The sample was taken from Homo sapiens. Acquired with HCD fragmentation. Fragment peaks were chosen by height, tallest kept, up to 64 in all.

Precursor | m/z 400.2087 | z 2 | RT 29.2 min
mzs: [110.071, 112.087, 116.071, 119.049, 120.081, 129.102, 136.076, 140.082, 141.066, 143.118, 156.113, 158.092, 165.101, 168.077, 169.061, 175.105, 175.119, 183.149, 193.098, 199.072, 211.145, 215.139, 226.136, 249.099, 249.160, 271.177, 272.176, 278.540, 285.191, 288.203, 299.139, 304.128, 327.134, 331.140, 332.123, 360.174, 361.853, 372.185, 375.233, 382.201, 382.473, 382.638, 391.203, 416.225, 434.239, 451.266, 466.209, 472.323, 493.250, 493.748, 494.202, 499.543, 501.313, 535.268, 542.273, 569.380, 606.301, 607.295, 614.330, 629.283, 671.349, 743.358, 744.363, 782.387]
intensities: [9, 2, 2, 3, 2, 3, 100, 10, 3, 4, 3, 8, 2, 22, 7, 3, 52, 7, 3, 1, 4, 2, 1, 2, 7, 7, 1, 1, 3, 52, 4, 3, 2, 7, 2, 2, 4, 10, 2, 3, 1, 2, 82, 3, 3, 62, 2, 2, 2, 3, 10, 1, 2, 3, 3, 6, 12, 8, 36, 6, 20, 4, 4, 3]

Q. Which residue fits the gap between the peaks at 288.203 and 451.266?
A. For a gap of 163.063, the match is tyrosine (Y), with residue mass 163.063.

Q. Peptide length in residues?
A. It contains 6 residues.

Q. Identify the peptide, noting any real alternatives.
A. QGYYIR (0.99)

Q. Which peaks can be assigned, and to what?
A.
- 175.119: y1
- 288.203: y2
- 451.266: y3
- 614.330: y4
- 671.349: y5
- 271.177: y2-NH3
- 434.239: y3-NH3
- 168.077: b2-H2O
- 169.061: b2-NH3
- 331.140: b3-H2O
- 332.123: b3-NH3
- 494.202: b4-H2O
- 158.092: a2
- 391.203: precursor-H2O(2+)
- 299.139: internal YY-CO
- 327.134: internal YY
- 112.087: Imm-R-NH3
- 136.076: Imm-Y

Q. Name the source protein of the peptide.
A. ENTH domain-containing protein 1 (ENTHD1, Q8IYW4), residues 116 to 121 (not unique: other genes encoding it, 2).

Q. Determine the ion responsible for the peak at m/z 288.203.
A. Ion: y2. m/z: 288.203. Corresponds to the last 2 residues (IR), charge 1+.

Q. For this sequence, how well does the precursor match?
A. A theoretical m/z of 400.2085 puts the error at +0.5 ppm.